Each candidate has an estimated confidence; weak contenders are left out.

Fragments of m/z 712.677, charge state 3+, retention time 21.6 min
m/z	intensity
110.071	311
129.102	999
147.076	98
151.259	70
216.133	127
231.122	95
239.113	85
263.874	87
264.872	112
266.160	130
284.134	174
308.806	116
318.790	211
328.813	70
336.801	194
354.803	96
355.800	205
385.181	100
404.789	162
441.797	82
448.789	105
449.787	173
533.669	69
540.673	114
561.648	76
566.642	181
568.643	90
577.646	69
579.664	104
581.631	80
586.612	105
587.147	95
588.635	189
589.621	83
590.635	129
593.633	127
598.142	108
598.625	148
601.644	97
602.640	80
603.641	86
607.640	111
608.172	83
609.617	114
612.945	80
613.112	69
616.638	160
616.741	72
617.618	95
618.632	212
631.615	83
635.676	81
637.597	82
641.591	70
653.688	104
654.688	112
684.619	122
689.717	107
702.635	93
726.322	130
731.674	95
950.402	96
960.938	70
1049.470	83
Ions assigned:
147.076,y1
284.134,y2
385.181,y3
950.402,y8
1049.470,y9
960.938,y16^2
216.133,b2
110.071,H immonium
Assignment: SKADYEKHKVYACEVTHQ 90%
PTMs: none
Molecular formula: C93H142N26O30S
Theoretical neutral mass: 2135.0106 Da
Bond coverage: 6 of 17
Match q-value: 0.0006
Precursor neutral mass: 2135.009 Da
Order taken from the database: S1-K2, A3-K9, Y11-V15

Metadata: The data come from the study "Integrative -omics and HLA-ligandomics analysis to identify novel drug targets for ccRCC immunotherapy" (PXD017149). The specimen is from Homo sapiens. Recorded for this sample: material: tumor tissue; clinical group: clear cell renal cell carcinoma; extract: HLA class II peptides (Tü39 and L243 immunoprecipitation). No protease was added before measurement. Measured on LTQ Orbitrap (HCD).